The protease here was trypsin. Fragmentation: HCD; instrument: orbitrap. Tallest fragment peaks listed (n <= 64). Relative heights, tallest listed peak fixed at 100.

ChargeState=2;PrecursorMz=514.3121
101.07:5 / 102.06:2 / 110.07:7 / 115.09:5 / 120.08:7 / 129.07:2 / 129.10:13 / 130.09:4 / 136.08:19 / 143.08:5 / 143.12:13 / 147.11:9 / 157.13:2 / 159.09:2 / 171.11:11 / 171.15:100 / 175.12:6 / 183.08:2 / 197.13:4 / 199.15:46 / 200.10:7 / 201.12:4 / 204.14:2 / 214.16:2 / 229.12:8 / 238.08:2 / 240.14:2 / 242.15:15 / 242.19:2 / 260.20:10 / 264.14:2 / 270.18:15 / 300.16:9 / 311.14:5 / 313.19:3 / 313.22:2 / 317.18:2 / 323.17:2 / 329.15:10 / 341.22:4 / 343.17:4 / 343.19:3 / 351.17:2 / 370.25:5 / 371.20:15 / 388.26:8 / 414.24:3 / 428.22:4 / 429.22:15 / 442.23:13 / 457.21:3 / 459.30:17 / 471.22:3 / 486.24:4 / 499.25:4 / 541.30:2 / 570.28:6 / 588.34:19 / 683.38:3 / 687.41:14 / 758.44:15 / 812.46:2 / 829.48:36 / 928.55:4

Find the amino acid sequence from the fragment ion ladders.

The 2+ precursor ion, m/z 514.3121, has neutral mass 1026.610 Da.

Stepping through the y ions from the C-terminus, beginning from water plus a proton (19.018):
y1 147.11: +128.09 = K
y2 260.20: +113.09 = L/I
y3 388.26: +128.06 = Q
y4 459.30: +71.04 = A
y5 588.34: +129.04 = E
y6 687.41: +99.07 = V
y7 758.44: +71.03 = A
y8 829.48: +71.04 = A
y9 928.55: +99.07 = V
Whole peptide (MH+) minus the last y ion: 99.07 = V

b ladder, starting at 1.007 for a proton, read from the N-terminus:
b2 199.15: +198.14 = a mass that would fit V + V
b3 270.18: +71.03 = A
b4 341.22: +71.04 = A

The matching sequence is VVAAVEAQLK, which has a calculated mass of 1026.607 Da. Note that the steps do not separate L from I.

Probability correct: 99%
Peak assignments: 147.11 is y(1), 260.20 is y(2), 388.26 is y(3), 459.30 is y(4), 588.34 is y(5), 687.41 is y(6), 758.44 is y(7), 829.48 is y(8), 928.55 is y(9), 199.15 is b(2), 270.18 is b(3), 341.22 is b(4), 129.10 is y(1)-H2O, 130.09 is y(1)-NH3, 370.25 is y(3)-H2O, 812.46 is y(8)-NH3, 171.15 is a(2), 242.19 is a(3), 313.22 is a(4), 115.09 is AA-CO internal, 143.08 is AA internal, 143.12 is VA-CO internal, 171.11 is VA internal, 200.10 is AQ internal, 201.12 is VE-CO internal, 214.16 is QL-CO internal, 229.12 is VE internal, 242.15 is QL internal, 300.16 is AVE internal, 311.14 is EAQ-H2O internal, 313.19 is AQL internal, 329.15 is EAQ internal, 428.22 is VEAQ internal, 442.23 is EAQL internal, 101.07 is imm. Q, 102.06 is imm. E